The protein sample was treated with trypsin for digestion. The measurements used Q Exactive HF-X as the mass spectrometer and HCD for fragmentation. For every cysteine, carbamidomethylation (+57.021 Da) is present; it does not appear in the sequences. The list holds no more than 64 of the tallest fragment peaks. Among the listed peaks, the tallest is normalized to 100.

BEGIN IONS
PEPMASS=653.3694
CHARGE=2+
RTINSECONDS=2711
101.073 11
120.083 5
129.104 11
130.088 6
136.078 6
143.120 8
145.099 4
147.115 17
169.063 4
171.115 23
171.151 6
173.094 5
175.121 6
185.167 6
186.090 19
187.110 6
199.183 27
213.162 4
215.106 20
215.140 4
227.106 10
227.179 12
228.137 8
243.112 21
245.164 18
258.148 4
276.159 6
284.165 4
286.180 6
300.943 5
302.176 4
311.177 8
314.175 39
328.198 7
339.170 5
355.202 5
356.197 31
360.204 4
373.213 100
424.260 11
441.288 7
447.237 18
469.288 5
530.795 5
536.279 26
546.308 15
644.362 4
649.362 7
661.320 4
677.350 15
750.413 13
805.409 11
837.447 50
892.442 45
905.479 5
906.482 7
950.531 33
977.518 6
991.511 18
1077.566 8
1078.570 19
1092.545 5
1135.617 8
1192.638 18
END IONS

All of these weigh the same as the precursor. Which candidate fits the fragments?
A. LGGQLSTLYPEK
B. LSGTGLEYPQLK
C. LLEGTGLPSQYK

The answer is A, LGGQLSTLYPEK. Compare the matched b and y ions: 13 for A, 3 for B and 4 for C.

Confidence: good
Assigned peaks: Imm-Q at 101.073; y1-H2O at 129.104; y1-NH3 at 130.088; Imm-Y at 136.078; a2 at 143.120; y1 at 147.115; b2 at 171.115; int. GQ at 186.090; int. TL at 215.140; int. PE at 227.106; b3 at 228.137; int. GGQ at 243.112; y2-H2O at 258.148; y2 at 276.159; int. LST-H2O at 284.165; int. LST at 302.176; b4-NH3 at 339.170; y3-H2O at 355.202; b4 at 356.197; y3 at 373.213; a5 at 441.288; b5 at 469.288; y9-H2O 2+ at 530.795; y4 at 536.279; precursor-H2O 2+ at 644.362; y5 at 649.362; y6 at 750.413; y7 at 837.447; y8 at 950.531; y10 at 1135.617; y11 at 1192.638
Apparently also in the isolation window: VDVVSQMVSANR [z=2] - y1 at 175.121; b2 at 215.106; b3 at 314.175; y3 at 360.204; y4 at 447.237; y5 at 546.308; y6 at 677.350; y7 at 805.409; y8 at 892.442; y9 at 991.511